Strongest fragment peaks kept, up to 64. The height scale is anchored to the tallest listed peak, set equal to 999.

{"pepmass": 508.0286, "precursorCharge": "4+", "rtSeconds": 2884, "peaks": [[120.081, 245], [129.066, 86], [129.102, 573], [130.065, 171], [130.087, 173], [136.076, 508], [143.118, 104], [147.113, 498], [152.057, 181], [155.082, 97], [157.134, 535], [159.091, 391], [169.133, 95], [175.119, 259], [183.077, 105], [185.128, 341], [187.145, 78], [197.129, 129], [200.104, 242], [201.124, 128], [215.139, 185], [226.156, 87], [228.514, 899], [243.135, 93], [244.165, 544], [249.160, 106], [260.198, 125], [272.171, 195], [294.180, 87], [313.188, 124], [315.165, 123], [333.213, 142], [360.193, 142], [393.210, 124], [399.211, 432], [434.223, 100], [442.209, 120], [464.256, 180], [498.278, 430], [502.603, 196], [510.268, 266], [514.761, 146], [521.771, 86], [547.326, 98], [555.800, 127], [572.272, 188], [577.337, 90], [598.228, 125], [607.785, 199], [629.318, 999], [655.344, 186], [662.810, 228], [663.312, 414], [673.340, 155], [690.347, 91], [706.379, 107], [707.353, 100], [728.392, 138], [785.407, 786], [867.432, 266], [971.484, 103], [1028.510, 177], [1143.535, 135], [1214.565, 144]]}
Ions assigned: 175.119 y1+ +R, 785.407 b7+, 393.210 b7++, 1143.535 b11+, 572.272 b11++, 728.392 b14++ +LKA
Hits:
  KELGLDEGVDSLKAAIQSR: tentative, 60%

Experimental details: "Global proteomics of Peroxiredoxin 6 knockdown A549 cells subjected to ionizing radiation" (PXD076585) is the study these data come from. The sample comes from Homo sapiens. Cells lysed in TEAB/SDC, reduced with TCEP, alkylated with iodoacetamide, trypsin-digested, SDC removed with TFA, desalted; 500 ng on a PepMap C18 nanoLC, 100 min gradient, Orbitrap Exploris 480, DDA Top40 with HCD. Conditions of this sample: strain: A549; material: cells. Enzyme used for proteolysis: trypsin. Instrument = Orbitrap Exploris 480; fragmentation = HCD.